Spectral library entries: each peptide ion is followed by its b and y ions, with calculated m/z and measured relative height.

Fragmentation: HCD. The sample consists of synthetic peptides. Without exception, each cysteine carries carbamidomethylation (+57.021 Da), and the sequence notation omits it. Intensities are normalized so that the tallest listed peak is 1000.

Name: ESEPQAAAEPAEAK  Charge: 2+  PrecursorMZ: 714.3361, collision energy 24
217.082 / 10 "b2"
218.150 / 40 "y2"
346.124 / 20 "b3"
347.193 / 10 "y3"
515.282 / 140 "y5"
541.777 / 1000 "y11++"
571.236 / 20 "b5"
606.299 / 60 "y12++"
642.273 / 30 "b6"
644.325 / 80 "y6"
713.310 / 40 "b7"
715.362 / 170 "y7"
784.347 / 20 "b8"
786.399 / 200 "y8"
857.436 / 170 "y9"
913.390 / 20 "b9"
985.495 / 30 "y10"
1082.548 / 210 "y11"

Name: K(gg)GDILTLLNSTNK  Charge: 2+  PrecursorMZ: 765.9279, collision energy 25
147.113 / 190 "y1"
261.156 / 150 "y2"
300.167 / 240 "b2"
415.194 / 340 "b3"
449.235 / 180 "y4"
528.278 / 590 "b4"
563.278 / 390 "y5"
641.362 / 640 "b5"
676.362 / 440 "y6"
742.409 / 320 "b6"
789.446 / 410 "y7"
855.493 / 320 "b7"
890.494 / 1000 "y8"
968.578 / 330 "b8"
1003.578 / 990 "y9"
1082.620 / 130 "b9"
1116.662 / 280 "y10"
1169.652 / 80 "b10"
1231.689 / 290 "y11"
1270.700 / 190 "b11"
1288.711 / 210 "y12"

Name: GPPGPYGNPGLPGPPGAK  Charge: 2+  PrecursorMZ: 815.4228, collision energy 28
147.113 / 40 "y1"
155.081 / 310 "b2"
218.150 / 20 "y2"
252.134 / 60 "b3"
309.156 / 130 "b4"
372.224 / 50 "y4"
406.208 / 40 "b5"
469.277 / 150 "y5"
526.298 / 50 "y6"
569.272 / 110 "b6"
623.351 / 1000 "y7"
626.293 / 70 "b7"
661.349 / 150 "y14++"
689.859 / 10 "y15++"
736.435 / 30 "y8"
738.386 / 410 "y16++"
740.336 / 150 "b8"
786.912 / 260 "y17++"
793.457 / 50 "y9"
837.389 / 20 "b9"
890.509 / 560 "y10"
894.410 / 40 "b10"
1004.552 / 70 "y11"
1007.495 / 400 "b11"
1061.574 / 130 "y12"
1104.547 / 20 "b12"
1161.569 / 60 "b13"
1224.637 / 20 "y13"
1321.690 / 150 "y14"
1378.711 / 150 "y15"
1475.764 / 430 "y16"
1483.733 / 20 "b17"

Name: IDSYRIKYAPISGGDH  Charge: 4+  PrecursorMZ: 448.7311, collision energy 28
156.077 / 480 "y1"
193.077 / 20 "y4++"
229.118 / 120 "b2"
236.593 / 90 "y5++"
271.104 / 70 "y2"
328.125 / 110 "y3"
341.661 / 110 "y7++"
370.870 / 10 "b9+++"
377.180 / 10 "y8++"
385.147 / 360 "y4"
403.221 / 270 "b10+++"
472.179 / 1000 "y5"
520.282 / 20 "b8++"
521.935 / 50 "y14+++"
555.801 / 210 "b9++"
560.278 / 220 "y15+++"
585.263 / 70 "y6"
604.327 / 150 "b10++"
635.315 / 50 "b5"
660.869 / 50 "b11++"
682.315 / 80 "y7"
748.399 / 20 "b6"
876.494 / 10 "b7"
1110.594 / 10 "b9"

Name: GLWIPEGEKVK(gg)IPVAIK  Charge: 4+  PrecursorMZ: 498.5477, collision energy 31
147.113 / 110 "y1"
171.113 / 140 "b2"
260.197 / 60 "y2"
264.181 / 80 "y5++"
331.234 / 90 "y3"
357.192 / 150 "b3"
430.302 / 30 "y4"
470.276 / 50 "b4"
507.971 / 810 "y13+++"
527.355 / 350 "y5"
545.666 / 40 "y14+++"
555.374 / 30 "y9++"
567.329 / 20 "b5"
640.439 / 50 "y6"
648.406 / 260 "y11++"
712.927 / 150 "y12++"
761.454 / 1000 "y13++"
817.996 / 20 "y14++"
882.436 / 20 "b8"
882.577 / 30 "y7"
981.646 / 30 "y8"